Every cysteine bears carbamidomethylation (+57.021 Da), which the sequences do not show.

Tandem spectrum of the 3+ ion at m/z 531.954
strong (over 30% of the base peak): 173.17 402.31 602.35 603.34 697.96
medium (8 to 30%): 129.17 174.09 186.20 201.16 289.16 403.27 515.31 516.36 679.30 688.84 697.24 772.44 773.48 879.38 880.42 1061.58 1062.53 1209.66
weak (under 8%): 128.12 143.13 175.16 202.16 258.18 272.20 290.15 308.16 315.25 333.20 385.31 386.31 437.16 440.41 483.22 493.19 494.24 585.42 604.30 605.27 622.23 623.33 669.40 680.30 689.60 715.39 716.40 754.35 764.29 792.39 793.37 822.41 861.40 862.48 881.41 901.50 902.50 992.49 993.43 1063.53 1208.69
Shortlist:
1. SLGKFCEGLSILNR | 0.99
Modified residues: only the fixed ones; Bond coverage: 11 of 13; Order not fixed by the main ion series: S1-L2, N13-R14
Fragment ions: 289.16 = y_2 | 402.31 = y_3 | 515.31 = y_4 | 602.35 = y_5 | 715.39 = y_6 | 772.44 = y_7 | 901.50 = y_8 | 1061.58 = y_9 | 1208.69 = y_10 | 697.24 = y_12^2 | 201.16 = b_2 | 258.18 = b_3 | 822.41 = b_7 | 879.38 = b_8 | 992.49 = b_9 | 272.20 = y_2-NH3 | 585.42 = y_5-NH3 | 861.40 = b_8-H2O | 173.17 = a_2 | 688.84 = y_12-NH3^2 or y_12-H2O^2 | 403.27 = y_3 isotope

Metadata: The sample derives from Sus scrofa domesticus. Experimental condition: strain: Duroc; material: seminal plasma extracellular vesicles; method: nano-LC C18, Orbitrap Fusion Lumos, positive mode, data-dependent acquisition. Protein cleavage by trypsin. Peptide fragmentation: HCD. Fragment masses are of low resolution, good to about 0.5 m/z.